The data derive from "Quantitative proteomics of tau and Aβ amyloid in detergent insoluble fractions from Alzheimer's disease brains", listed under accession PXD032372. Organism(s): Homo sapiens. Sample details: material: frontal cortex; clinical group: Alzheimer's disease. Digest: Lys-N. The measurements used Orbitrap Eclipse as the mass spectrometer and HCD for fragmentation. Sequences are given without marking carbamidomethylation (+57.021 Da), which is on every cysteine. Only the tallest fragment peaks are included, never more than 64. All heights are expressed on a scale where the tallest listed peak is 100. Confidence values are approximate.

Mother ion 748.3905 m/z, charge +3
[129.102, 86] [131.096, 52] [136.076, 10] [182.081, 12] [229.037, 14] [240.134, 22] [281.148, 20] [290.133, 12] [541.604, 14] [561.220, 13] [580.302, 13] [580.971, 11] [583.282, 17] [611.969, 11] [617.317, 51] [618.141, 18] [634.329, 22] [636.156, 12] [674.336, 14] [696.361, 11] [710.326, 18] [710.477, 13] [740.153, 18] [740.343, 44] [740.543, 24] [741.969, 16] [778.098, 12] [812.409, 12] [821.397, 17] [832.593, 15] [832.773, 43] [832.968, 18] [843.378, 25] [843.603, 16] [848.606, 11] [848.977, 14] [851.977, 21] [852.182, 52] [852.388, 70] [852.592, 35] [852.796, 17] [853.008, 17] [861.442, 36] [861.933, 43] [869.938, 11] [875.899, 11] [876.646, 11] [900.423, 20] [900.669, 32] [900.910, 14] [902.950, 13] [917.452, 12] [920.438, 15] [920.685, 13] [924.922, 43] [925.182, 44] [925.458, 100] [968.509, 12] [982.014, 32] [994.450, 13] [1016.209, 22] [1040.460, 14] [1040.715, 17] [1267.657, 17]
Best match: KCGSKDNIKHVPGGGSVQIVY
Posterior probability: 0.90
Mods: only the fixed ones; Chemical formula: C97H159N29O30S; Calculated mass: 2242.1528 Da; Protein match: Microtubule-associated protein tau (MAPT, P10636); Protein positions: 607-627; Protein's organism: Homo sapiens; Residues whose order the peaks leave open: K1-V11, P12-V17
Peak labels: 182.081 = y1 +Y, 281.148 = y2 +V, 1267.657 = b11, 634.329 = b11^2+, 861.442 = b17^2+, 925.458 = b18^2+ +Q, 982.014 = b19^2+ +I, 674.336 = b12-NH3^2+, 136.076 = imm(Y)